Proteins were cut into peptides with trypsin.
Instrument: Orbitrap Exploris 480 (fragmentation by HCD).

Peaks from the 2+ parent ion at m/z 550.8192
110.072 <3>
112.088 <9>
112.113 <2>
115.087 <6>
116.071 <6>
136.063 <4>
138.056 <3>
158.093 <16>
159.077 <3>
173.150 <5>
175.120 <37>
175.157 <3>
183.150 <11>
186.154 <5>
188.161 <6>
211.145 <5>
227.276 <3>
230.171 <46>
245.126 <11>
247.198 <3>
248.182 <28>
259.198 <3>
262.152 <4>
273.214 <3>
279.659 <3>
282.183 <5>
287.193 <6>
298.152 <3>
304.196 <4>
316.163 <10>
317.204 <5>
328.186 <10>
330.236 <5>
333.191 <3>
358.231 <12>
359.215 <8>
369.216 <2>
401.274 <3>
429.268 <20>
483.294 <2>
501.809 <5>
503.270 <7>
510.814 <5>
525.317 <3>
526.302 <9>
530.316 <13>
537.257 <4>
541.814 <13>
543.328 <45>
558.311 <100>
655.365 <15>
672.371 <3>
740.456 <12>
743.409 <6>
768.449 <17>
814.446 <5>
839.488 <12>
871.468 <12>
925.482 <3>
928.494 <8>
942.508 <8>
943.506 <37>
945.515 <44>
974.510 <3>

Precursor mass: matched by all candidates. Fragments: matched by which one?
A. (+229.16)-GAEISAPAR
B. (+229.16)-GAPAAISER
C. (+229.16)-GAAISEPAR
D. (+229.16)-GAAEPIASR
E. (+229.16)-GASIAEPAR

D ((+229.16)-GAAEPIASR). The b and y ion matches total 5 for A, 5 for B, 7 for C, 14 for D and 5 for E.

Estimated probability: 99%
Ion assignments: b4 at 558.311; tag ion at 230.171; y5 at 543.328; y1 at 175.120; b3 at 429.268; b6 at 768.449; y1-NH3 at 158.093; b5 at 655.365; a4 at 530.316; precursor-H2O^2 at 541.814; b7 at 839.488; b2 at 358.231; a6 at 740.456; y2-NH3 at 245.126; internal PI-CO at 183.150; y3-NH3 at 316.163; y5-NH3 at 526.302; imm. R-NH3 at 112.088; b1 at 287.193; y7 at 743.409; internal PIA at 282.183; a2 at 330.236; y8 at 814.446; internal PI at 211.145; y2 at 262.152; y6 at 672.371; y3 at 333.191; y5-H2O at 525.317; a3 at 401.274; internal AS at 159.077; a1 at 259.198; internal PIAS at 369.216